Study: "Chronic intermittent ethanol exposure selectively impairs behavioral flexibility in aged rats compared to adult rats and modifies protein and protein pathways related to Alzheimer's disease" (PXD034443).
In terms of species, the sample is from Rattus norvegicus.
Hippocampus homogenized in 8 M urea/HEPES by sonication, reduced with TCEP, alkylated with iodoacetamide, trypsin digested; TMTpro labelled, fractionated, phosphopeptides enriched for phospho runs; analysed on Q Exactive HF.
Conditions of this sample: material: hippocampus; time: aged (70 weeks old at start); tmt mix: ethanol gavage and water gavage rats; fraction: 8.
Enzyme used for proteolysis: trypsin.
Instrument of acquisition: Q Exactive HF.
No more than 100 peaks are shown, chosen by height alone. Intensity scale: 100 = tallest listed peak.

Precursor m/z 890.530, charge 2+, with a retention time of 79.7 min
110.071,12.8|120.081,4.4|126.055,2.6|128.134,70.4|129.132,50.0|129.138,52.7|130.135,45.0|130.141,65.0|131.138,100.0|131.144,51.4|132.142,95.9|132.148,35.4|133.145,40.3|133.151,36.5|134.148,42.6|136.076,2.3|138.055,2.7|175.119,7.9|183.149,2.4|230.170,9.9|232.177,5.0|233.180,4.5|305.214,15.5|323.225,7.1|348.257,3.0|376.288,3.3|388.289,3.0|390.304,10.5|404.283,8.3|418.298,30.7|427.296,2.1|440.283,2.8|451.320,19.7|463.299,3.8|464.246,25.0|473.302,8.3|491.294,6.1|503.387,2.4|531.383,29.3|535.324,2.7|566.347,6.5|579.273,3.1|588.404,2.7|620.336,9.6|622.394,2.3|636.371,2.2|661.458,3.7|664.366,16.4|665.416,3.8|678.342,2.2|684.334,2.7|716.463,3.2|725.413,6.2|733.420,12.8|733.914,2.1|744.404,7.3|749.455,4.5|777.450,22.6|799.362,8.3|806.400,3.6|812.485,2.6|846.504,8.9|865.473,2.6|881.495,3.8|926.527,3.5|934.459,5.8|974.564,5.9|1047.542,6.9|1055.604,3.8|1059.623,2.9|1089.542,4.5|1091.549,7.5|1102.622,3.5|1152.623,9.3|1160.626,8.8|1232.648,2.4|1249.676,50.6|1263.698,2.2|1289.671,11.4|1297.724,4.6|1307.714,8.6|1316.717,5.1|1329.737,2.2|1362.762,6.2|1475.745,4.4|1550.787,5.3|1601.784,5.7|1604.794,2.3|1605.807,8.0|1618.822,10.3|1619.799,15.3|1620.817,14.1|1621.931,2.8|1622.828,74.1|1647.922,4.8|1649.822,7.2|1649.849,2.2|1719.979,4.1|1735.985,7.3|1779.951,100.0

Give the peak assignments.
120.081 is immonium F | 128.134 is reporter | 129.132 is reporter | 129.138 is reporter | 130.135 is reporter | 130.141 is reporter | 131.138 is reporter | 131.144 is reporter | 132.142 is reporter | 132.148 is reporter | 133.145 is reporter | 133.151 is reporter | 134.148 is reporter | 305.214 is tag ion | 390.304 is a1 | 418.298 is b1 | 451.320 is y1 | 503.387 is a2 | 531.383 is b2 | 566.347 is y2 | 665.416 is y3 | 684.334 is internal PPENFV | 812.485 is y4 | 926.527 is y5 | 1152.623 is y7 | 1232.648 is y8-NH3 | 1249.676 is y8 | 1329.737 is b9 | 1362.762 is y9

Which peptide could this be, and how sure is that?
[TMTpro]-ILPPENFVDK[TMTpro]
Certainty: very strong

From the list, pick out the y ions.
y1, y2, y3, y4, y5, y7, y8 and y9.

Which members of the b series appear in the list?
b1, b2 and b9.

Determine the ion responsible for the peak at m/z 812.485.
Peak at m/z 812.485, assigned y4: the last 4 residues (FVDK), charge 1+.

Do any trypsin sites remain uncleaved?
No.